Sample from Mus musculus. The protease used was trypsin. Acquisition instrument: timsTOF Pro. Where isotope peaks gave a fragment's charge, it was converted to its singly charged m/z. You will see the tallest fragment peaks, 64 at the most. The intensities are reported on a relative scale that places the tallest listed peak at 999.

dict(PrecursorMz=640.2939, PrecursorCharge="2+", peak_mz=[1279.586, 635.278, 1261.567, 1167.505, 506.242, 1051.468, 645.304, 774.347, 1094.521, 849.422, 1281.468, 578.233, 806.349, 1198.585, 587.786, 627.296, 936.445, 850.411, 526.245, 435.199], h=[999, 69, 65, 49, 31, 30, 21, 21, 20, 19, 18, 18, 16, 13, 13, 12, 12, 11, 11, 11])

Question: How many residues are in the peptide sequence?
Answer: A total of 10 residues.

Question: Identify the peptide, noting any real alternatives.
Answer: IDDSK[hydroxyisobutyryl]EAMER
Conf.: 90%

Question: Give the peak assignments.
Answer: 435.199 [y3], 506.242 [y4], 526.245 [y8++], 627.296 [b5-H2O], 635.278 [y5], 645.304 [b5], 774.347 [b6], 849.422 [y6], 936.445 [y7], 1051.468 [y8], 1279.586 [prec]

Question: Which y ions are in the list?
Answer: y3, y4, y5, y6, y7 and y8.

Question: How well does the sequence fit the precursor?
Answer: Theoretical m/z 640.2954; mass error -2.3 ppm.

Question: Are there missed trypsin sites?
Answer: Count: 0.